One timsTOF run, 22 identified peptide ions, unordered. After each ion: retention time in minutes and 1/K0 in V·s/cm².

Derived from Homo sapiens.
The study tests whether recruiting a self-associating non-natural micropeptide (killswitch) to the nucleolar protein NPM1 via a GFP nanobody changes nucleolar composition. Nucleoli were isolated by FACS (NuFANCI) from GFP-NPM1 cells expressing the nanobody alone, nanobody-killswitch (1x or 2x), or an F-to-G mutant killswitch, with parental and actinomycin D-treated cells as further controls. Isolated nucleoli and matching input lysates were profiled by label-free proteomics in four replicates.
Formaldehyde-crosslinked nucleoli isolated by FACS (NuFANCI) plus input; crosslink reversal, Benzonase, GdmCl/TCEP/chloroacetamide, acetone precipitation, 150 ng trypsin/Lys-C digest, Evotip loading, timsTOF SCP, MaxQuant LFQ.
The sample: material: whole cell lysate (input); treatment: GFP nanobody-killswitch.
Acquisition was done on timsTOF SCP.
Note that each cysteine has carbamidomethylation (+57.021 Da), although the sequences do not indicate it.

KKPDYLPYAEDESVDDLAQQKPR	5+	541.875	31.1	0.852
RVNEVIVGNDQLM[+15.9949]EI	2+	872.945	38.4	1.088
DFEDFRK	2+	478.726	19.5	0.814
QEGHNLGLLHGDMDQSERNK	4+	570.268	20.5	0.846
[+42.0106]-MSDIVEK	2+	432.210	14.6	0.778
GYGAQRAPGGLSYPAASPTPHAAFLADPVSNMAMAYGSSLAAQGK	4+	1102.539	50.5	1.139
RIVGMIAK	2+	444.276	18.7	0.799
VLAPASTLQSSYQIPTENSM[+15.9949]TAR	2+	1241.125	40.2	1.310
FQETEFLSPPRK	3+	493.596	30.4	0.807
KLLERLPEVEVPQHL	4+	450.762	39.9	0.785
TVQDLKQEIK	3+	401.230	18.8	0.702
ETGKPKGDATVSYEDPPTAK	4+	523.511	15.8	0.872
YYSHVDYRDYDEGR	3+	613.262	19.3	0.869
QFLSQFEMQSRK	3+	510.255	32.6	0.799
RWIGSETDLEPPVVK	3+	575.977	36.3	0.896
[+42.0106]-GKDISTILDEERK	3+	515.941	34.0	0.825
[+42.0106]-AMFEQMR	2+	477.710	40.0	0.822
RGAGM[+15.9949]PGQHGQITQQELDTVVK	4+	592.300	26.8	0.894
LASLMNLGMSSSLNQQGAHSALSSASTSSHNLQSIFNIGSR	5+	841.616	52.5	1.072
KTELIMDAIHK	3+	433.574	26.2	0.737
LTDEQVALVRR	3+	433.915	22.6	0.746
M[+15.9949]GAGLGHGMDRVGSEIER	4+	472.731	23.4	0.824